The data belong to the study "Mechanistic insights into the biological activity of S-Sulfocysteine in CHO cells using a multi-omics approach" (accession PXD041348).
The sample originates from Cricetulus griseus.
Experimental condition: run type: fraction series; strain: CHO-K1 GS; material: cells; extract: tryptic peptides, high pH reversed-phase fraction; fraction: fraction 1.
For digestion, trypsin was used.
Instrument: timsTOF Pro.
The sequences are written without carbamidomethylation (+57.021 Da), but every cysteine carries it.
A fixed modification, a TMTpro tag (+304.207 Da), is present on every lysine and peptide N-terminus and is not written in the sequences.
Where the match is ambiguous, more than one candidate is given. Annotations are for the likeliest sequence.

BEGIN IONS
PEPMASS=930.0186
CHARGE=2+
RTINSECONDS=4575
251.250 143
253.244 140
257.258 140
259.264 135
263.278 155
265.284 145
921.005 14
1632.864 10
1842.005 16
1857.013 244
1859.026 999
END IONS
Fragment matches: 921.005 -> parent-H2O++, 1859.026 -> parent
Candidate: TLESQSVETEK [60%]; none of these [40%]
Measured neutral mass: 1858.023 Da